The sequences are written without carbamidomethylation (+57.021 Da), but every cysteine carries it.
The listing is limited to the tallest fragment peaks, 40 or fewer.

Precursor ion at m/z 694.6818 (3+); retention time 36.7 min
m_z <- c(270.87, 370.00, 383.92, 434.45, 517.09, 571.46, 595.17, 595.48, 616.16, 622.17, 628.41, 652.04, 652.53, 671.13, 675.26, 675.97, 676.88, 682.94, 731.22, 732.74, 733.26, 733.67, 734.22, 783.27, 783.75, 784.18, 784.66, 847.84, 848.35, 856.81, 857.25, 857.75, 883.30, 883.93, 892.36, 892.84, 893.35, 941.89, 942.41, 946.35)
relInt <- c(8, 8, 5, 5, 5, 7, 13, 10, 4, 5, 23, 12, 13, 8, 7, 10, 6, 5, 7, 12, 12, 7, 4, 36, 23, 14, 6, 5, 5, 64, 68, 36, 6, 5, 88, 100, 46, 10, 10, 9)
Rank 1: AGAVAFTDAHSSVHDTQVLR, 99%
Calculated monoisotopic mass: 2081.0290 Da | Bonds covered: 10 of 19 | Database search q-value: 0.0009 | Neutral mass: 2081.024 Da | Order not fixed by the main ion series: A9-H14, T16-R20
Ions assigned:
y(16)++ 892.84
y(15)++ 857.25
y(14)++ 783.27
y(17)+++ 628.41
y(13)++ 732.74
b(8)+ 733.26
y(18)+++ 652.04
y(17)++ 942.41
y(16)+++ 595.48
b(5)+ 370.00
y(19)+++ 671.13
y(12)++ 675.26
y(6)+ 731.22
y(16)-H2O++ 883.30
b(6)+ 517.09
y(15)-H2O++ 847.84
y(5)+ 616.16

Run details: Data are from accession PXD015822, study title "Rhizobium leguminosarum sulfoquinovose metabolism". Sampled organism(s): Rhizobium cf. leguminosarum. Conditions of this sample: material: whole cell lysate; treatment: sulfoquinovose. Proteolysis: trypsin. The instrument was LTQ Orbitrap Elite, and the fragmentation method was CID. Low-resolution MS/MS; allow 0.5 m/z on fragment masses.